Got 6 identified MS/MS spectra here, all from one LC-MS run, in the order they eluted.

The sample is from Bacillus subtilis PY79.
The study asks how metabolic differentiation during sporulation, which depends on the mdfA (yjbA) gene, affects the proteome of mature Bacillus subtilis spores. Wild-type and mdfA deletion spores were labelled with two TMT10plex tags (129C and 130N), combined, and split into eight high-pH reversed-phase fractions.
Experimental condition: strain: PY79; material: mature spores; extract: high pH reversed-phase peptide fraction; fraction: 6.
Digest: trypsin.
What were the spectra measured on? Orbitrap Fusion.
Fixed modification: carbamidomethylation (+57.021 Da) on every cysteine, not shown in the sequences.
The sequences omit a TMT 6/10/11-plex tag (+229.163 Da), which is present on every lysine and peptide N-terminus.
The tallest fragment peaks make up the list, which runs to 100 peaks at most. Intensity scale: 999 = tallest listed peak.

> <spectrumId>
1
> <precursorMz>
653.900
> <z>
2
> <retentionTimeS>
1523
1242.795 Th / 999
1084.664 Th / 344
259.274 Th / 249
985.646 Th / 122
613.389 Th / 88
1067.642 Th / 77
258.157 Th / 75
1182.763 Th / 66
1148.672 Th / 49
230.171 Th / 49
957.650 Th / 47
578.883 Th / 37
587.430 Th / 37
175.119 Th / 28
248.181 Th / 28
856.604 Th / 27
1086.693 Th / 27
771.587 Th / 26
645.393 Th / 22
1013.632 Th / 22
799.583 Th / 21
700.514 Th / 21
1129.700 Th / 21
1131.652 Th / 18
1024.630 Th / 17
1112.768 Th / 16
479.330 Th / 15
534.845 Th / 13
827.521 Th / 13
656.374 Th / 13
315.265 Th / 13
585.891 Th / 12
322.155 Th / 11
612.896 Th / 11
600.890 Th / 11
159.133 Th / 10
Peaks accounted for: 175.119 is y1, 322.155 is y2, 587.430 is b1, 700.514 is b2, 799.583 is b3, 856.604 is b4, 985.646 is b5, 258.157 is y2-CH4SO, 656.374 is y6-CH4SO, 771.587 is a3, 957.650 is a5, 645.393 is p-NH3(2+), 230.171 is whole tag
Possible sequences: {"KLVGEM(ox)R": "90%"}
PTMs: oxidation on M6

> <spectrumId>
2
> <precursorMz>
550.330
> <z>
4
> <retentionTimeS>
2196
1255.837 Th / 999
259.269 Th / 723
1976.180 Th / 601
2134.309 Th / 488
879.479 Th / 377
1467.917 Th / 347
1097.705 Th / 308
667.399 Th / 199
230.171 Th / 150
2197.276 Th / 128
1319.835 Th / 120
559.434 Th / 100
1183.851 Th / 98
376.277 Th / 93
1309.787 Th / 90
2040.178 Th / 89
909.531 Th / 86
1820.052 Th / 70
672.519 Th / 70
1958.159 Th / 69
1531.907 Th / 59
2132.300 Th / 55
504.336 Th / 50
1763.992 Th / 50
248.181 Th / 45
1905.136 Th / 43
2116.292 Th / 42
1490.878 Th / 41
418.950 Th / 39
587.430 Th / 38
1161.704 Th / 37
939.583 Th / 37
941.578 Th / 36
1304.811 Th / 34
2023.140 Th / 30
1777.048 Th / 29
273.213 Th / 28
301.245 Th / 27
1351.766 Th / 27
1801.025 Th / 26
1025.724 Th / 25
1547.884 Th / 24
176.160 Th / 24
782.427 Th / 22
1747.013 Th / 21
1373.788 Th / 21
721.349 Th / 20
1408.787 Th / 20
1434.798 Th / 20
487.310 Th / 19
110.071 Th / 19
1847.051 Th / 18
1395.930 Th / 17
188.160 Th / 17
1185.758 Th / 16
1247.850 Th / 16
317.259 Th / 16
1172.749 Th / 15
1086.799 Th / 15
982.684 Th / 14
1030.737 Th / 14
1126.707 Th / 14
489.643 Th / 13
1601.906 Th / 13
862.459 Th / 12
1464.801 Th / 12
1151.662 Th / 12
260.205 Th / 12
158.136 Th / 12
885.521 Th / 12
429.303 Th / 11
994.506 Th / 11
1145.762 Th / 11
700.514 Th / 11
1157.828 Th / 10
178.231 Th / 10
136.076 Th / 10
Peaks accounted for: 376.277 is y1, 504.336 is y2, 667.399 is y3, 782.427 is y4, 879.479 is y5, 994.506 is y6, 1351.766 is y7, 587.430 is b1, 700.514 is b2, 1319.835 is b5, 1531.907 is b7, 487.310 is y2-NH3, 862.459 is y5-NH3, 1434.798 is y8-CH4SO, 1547.884 is y9-CH4SO, 1255.837 is b5-CH4SO, 1467.917 is b7-CH4SO, 559.434 is a1, 672.519 is a2, 136.076 is immonium Y, 230.171 is whole tag
Possible sequences: {"KLM(ox)KDPDYQK": "99%"}
PTMs: oxidation on M3

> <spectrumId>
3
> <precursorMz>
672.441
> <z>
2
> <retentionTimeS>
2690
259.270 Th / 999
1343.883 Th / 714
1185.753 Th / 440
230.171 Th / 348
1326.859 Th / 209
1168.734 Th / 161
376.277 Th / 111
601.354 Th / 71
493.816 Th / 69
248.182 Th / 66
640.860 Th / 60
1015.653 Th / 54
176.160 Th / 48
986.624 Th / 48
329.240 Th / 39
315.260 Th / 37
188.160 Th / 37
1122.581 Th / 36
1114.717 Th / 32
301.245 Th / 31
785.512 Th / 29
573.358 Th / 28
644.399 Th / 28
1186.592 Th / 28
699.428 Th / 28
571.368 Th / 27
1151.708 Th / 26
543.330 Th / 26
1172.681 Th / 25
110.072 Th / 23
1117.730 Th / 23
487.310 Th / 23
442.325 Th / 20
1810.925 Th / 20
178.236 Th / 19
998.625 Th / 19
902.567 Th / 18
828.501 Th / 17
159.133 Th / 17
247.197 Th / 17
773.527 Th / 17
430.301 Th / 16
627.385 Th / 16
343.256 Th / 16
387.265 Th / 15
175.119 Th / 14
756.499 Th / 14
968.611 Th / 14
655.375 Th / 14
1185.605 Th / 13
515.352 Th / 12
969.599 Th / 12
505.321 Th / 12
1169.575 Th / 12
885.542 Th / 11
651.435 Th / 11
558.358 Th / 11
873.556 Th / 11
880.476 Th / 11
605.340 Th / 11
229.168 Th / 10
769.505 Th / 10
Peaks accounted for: 376.277 is y1, 773.527 is y4, 387.265 is y4(2+), 902.567 is y5, 1015.653 is y6, 329.240 is b1, 442.325 is b2, 571.368 is b3, 699.428 is b4, 968.611 is b6, 515.352 is y2-NH3, 756.499 is y4-NH3, 885.542 is y5-NH3, 998.625 is y6-NH3, 301.245 is a1, 1343.883 is p, 230.171 is whole tag
Possible sequences: {"VLEQIRK": "90%"}
PTMs: only the fixed ones

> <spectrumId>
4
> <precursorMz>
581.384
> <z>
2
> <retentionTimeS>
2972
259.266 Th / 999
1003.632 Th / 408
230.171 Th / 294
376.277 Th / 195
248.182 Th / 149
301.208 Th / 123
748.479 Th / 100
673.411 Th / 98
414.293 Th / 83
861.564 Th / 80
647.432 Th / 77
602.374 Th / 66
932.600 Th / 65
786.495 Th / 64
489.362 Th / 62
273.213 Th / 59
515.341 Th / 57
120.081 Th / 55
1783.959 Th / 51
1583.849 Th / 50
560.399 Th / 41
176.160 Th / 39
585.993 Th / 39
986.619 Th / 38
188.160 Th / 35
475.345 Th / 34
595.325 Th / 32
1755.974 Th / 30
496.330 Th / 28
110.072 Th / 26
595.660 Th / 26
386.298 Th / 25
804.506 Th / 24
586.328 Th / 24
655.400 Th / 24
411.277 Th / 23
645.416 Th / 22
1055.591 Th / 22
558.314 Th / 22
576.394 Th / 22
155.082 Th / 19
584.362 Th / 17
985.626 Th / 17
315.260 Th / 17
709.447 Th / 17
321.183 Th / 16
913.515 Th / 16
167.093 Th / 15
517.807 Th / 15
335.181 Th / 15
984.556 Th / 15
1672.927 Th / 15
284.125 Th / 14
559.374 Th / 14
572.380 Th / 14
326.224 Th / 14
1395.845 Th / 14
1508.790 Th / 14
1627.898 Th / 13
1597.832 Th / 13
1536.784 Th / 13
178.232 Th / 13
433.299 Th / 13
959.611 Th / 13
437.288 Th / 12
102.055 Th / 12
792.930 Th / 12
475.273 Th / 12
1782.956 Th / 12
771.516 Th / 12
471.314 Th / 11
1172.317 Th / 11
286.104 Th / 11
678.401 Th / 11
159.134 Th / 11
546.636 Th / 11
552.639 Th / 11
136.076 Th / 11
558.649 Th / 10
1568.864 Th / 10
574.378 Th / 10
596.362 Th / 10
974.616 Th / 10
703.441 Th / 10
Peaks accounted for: 376.277 is y1, 489.362 is y2, 560.399 is y3, 647.432 is y4, 748.479 is y5, 861.564 is y6, 301.208 is b1, 414.293 is b2, 515.341 is b3, 602.374 is b4, 673.411 is b5, 786.495 is b6, 584.362 is b4-H2O, 655.400 is b5-H2O, 273.213 is a1, 386.298 is a2, 574.378 is a4, 645.416 is a5, 572.380 is p-H2O(2+), 230.171 is whole tag
Possible sequences: {"ALTSALK": "99%"}
PTMs: only the fixed ones

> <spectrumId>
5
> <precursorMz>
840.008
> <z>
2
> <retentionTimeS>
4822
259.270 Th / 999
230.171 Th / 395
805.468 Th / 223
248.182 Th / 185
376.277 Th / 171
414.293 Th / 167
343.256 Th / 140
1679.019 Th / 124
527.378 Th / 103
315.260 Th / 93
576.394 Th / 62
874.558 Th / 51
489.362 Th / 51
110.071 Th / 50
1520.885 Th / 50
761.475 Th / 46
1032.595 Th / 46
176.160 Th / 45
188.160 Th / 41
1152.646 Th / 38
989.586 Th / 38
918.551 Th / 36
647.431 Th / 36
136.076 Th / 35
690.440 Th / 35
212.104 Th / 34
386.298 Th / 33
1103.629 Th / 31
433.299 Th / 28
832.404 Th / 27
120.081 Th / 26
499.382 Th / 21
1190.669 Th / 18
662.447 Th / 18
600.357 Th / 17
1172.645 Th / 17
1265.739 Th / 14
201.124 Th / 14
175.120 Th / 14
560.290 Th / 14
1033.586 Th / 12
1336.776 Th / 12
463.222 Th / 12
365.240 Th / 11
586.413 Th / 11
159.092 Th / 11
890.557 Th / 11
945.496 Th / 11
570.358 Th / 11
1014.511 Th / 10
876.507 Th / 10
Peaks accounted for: 376.277 is y1, 489.362 is y2, 576.394 is y3, 647.431 is y4, 761.475 is y5, 874.558 is y6, 989.586 is y7, 1152.646 is y8, 1265.739 is y9, 1336.776 is y10, 343.256 is b1, 414.293 is b2, 527.378 is b3, 690.440 is b4, 805.468 is b5, 918.551 is b6, 1032.595 is b7, 1103.629 is b8, 1190.669 is b9, 1172.645 is b9-H2O, 315.260 is a1, 386.298 is a2, 499.382 is a3, 662.447 is a4, 890.557 is a6, 1679.019 is p, 201.124 is SI internal, 463.222 is ALYD internal, 136.076 is immonium Y, 230.171 is whole tag
Possible sequences: {"LALYDINASIK": "99%"}
PTMs: only the fixed ones

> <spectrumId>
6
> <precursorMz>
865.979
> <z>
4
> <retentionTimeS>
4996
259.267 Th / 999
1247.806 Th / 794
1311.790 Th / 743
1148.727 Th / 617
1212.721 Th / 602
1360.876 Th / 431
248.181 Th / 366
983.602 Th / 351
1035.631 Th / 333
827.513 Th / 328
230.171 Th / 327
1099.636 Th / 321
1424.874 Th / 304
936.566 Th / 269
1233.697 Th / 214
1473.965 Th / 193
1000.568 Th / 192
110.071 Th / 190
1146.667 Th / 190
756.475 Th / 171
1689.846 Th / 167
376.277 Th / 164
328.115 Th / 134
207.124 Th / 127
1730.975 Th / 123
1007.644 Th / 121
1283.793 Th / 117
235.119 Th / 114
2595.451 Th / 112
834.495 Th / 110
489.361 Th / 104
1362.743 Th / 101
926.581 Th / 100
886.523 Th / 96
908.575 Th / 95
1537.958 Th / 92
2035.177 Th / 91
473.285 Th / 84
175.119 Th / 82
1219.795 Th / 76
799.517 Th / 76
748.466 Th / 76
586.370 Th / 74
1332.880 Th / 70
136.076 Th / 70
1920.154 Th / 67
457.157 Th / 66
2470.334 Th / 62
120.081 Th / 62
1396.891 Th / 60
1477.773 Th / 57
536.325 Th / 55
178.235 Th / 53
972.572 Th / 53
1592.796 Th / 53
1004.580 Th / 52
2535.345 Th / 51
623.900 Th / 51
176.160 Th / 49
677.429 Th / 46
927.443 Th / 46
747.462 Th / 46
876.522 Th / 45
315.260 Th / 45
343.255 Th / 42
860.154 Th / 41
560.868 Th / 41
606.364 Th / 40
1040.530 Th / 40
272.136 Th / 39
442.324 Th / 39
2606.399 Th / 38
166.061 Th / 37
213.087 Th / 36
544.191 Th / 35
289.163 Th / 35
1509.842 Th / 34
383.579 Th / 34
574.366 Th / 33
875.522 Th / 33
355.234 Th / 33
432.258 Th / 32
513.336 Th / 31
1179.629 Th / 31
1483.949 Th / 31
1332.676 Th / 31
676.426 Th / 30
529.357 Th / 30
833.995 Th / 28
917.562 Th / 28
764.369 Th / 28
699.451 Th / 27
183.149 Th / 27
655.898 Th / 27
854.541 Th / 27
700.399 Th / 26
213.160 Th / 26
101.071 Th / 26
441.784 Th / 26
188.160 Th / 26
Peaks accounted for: 175.119 is y1, 289.163 is y2, 473.285 is y4, 586.370 is y5, 699.451 is y6, 756.475 is y7, 827.513 is y8, 926.581 is y9, 983.602 is y10, 1146.667 is y11, 1233.697 is y12, 1362.743 is y13, 1477.773 is y14, 1592.796 is y15, 1689.846 is y16, 432.258 is b3(2+), 1000.568 is b4, 1099.636 is b5, 1212.721 is b6, 1311.790 is b7, 1424.874 is b8, 1537.958 is b9, 700.399 is b14(3+), 2535.345 is b18, 272.136 is y2-NH3, 936.566 is b4-CH4SO, 1035.631 is b5-CH4SO, 1148.727 is b6-CH4SO, 1360.876 is b8-CH4SO, 1473.965 is b9-CH4SO, 1920.154 is b13-CH4SO, 2035.177 is b14-CH4SO, 972.572 is a4, 1283.793 is a7, 328.115 is PDD internal, 355.234 is AGLI internal, 457.157 is PDDE internal, 544.191 is PDDES internal, 110.071 is immonium H, 136.076 is immonium Y, 230.171 is whole tag
Possible sequences: {"M(ox)KEHVLVILPHPDDESYGVAGLIALNR": "99%"}
PTMs: oxidation on M1
Probable co-eluting peptide: LVSFAQQNM(ox)GGGQF [z=2] - 442.324 is b2, 529.357 is b3, 676.426 is b4, 747.462 is b5, 875.522 is b6